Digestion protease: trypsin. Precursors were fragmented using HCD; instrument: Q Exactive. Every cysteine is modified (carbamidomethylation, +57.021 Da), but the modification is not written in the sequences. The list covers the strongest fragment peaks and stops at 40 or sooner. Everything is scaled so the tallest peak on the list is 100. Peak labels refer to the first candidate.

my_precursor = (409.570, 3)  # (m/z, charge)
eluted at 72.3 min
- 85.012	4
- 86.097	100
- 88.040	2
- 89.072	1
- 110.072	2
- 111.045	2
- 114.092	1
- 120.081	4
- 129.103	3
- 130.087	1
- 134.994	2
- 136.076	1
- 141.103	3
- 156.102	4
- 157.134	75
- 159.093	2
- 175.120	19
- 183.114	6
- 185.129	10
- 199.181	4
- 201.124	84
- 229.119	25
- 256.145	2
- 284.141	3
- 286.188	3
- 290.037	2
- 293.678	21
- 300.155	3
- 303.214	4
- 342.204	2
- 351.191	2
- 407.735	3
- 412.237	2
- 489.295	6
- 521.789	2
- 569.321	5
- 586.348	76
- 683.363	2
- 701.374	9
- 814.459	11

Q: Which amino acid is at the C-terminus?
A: Arginine (R).

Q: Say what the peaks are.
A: 175.120: y(1) +R, 303.214: y(2) +K, 489.295: y(3) +W, 586.348: y(4) +P, 293.678: y(4)²⁺, 701.374: y(5) +D, 351.191: y(5)²⁺, 814.459: y(6) +L, 407.735: y(6)²⁺, 521.789: y(8)²⁺ +DI, 185.129: b(2) +AI, 300.155: b(3) +D, 286.188: y(2)-NH3, 569.321: y(4)-NH3, 683.363: y(5)-H2O, 157.134: a(2), 201.124: ID-CO internal, 229.119: ID internal, 256.145: PW-CO internal, 284.141: PW internal, 342.204: IDI internal, 412.237: PWK internal, 86.097: immonium L/I, 88.040: immonium D, 159.093: immonium W

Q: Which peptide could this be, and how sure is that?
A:
- AIDILDPWKR (very strong)

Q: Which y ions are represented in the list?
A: y1, y2, y3, y4, y5, y6 and y8.

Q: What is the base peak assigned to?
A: That's immonium L/I at m/z 86.097, in other words the immonium ion of leucine or isoleucine.